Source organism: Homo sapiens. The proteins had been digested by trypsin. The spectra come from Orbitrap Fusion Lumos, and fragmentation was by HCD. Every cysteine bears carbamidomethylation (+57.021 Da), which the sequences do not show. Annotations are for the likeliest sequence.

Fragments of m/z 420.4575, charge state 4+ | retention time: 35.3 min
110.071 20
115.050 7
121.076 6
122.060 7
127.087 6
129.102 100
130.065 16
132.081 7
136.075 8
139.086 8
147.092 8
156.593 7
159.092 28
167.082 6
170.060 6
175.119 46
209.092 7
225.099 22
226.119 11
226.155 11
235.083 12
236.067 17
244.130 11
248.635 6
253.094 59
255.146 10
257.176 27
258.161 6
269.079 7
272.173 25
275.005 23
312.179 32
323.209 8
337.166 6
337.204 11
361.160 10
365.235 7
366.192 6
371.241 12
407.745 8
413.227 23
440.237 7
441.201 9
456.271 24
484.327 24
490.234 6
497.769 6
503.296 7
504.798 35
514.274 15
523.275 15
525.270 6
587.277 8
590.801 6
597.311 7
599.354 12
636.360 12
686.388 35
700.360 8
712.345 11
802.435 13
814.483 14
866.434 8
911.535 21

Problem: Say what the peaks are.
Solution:
* 175.119 = y1
* 312.179 = y2
* 156.593 = y2++
* 413.227 = y3
* 514.274 = y4
* 244.130 = b2
* 490.234 = b4
* 248.635 = y4-H2O++
* 597.311 = y5-CH4SO
* 226.119 = b2-H2O
* 110.071 = imm. H
* 159.092 = imm. W

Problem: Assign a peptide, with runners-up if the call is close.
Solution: DKM[Oxidation]VKVWDM[Oxidation]TTHR (confidence 98%)